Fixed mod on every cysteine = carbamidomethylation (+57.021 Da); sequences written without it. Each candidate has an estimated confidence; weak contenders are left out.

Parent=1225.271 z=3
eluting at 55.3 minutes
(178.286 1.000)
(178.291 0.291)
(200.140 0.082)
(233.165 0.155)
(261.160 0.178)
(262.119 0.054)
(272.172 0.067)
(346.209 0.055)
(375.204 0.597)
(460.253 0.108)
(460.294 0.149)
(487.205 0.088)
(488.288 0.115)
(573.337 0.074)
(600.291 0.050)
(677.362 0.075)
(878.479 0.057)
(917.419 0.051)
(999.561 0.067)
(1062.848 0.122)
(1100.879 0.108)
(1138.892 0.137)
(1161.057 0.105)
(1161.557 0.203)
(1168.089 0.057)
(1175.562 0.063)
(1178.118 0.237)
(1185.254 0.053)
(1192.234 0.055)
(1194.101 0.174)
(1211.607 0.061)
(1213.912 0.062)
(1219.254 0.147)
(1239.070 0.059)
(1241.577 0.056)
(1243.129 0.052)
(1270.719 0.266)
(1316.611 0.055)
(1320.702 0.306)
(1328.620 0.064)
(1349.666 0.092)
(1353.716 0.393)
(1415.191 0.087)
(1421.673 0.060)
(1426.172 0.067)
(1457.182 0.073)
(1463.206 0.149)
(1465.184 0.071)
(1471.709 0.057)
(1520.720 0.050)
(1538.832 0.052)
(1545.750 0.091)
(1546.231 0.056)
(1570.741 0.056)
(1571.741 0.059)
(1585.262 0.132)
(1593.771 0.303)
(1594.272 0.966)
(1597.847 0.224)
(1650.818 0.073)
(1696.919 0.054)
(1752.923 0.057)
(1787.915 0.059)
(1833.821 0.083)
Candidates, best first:
1. LFNLPFNMNTFHQMWGVKDPQEAQNIINAQK, probability 0.90
Modified residues: none
Bonds covered: 11 of 30
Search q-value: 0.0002
Protein match: UDP-galactopyranose mutase (glf, P37747)
Location: 90-120
Species: Escherichia coli
Explained peaks:
- 233.165: a2
- 261.160: b2
- 346.209: y3
- 375.204: b3
- 460.253: y4
- 460.294: a4
- 488.288: b4
- 573.337: y5
- 677.362: y12++
- 999.561: y9
- 1161.057: b19++
- 1161.557: b19++ iso1
- 1168.089: y20++
- 1175.562: b10-NH3
- 1353.716: y12
- 1463.206: y25-NH3++
- 1471.709: y25++
- 1585.262: y27-NH3++
- 1593.771: y27++
- 1594.272: y27++ iso1
- 1752.923: y16

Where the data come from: Material from Escherichia coli was analysed. Sample details: fraction: peptide SEC fraction 6. Cleavage enzyme: trypsin. MS instrument: Orbitrap Fusion Lumos | fragmentation: HCD.